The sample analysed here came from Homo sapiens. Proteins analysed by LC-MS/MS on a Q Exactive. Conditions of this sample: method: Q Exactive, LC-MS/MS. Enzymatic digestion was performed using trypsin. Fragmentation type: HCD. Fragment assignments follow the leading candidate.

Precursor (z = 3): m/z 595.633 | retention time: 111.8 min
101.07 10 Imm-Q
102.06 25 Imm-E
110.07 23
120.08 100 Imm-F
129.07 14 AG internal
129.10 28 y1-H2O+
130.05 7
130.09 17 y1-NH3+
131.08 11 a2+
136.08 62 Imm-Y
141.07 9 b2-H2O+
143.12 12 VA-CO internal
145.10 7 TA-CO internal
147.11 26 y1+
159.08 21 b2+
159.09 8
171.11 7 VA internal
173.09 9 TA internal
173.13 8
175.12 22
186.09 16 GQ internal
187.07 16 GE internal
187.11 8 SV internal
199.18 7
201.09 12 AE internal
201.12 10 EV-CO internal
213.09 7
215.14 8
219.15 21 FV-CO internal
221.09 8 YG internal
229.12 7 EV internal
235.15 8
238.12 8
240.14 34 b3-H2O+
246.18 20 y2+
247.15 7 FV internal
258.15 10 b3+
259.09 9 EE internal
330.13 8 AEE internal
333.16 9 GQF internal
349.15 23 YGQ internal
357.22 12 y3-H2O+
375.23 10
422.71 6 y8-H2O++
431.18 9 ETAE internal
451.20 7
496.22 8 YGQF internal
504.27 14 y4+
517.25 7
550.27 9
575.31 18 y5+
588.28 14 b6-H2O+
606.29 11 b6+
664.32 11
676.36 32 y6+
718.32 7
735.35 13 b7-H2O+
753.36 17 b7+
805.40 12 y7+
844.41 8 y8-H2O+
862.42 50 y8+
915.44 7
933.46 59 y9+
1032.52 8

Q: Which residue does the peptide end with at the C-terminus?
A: Lysine, i.e. K.

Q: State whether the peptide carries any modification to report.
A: No reportable modification.

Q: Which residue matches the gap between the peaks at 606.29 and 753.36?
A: Gap: 147.07 | Match: phenylalanine (F) | Residue mass: 147.07

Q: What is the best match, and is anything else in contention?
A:
1. ASVYGQFVAGETAEEVK - 99%

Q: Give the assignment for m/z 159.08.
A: That peak, m/z 159.08, is b2+: the first 2 residues (AS), charge 1+.

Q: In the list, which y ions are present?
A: y1, y2, y4, y5, y6, y7, y8 and y9.

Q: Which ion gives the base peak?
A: m/z 120.08 = Imm-F; the immonium ion of phenylalanine.

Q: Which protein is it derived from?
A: Hydroxyproline dehydrogenase (PRODH2, Q9UF12), residues 78 to 94.